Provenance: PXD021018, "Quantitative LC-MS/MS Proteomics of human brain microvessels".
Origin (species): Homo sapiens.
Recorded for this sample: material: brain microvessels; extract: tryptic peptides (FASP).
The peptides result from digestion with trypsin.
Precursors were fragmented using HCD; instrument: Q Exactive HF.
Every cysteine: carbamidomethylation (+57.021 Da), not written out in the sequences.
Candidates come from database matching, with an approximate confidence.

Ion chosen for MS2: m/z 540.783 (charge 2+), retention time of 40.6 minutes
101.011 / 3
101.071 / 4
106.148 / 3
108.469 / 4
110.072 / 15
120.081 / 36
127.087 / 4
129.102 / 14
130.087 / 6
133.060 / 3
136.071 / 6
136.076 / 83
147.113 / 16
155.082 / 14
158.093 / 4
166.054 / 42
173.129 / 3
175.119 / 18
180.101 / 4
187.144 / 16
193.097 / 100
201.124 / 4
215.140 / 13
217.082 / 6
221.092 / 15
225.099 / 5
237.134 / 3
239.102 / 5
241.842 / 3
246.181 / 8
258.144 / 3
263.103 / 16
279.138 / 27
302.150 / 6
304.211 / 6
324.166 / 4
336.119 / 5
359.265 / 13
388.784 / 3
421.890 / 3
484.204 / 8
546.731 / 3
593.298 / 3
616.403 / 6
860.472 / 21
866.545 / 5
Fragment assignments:
147.11 → y(1)+ +K
246.18 → y(2)+ +V
359.27 → y(3)+ +I
616.40 → y(6)+ +GSI
860.47 → y(8)+ +DE
221.09 → b(2)+ +GY
336.12 → b(3)+ +D
129.10 → y(1)-H2O+
130.09 → y(1)-NH3+
193.10 → a(2)+
173.13 → SI-CO internal
201.12 → SI internal
258.14 → GSI internal
136.08 → imm(Y)
Assignment: GYDEGSIIVK, confident
Mods: none
Calculated mass: 1079.5499 Da
Share of listed intensity explained: 50%
Bond coverage: 6 of 9
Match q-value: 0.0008
Source protein: Coatomer subunit beta' (COPB2, P35606)
Observed mass: 1079.551 Da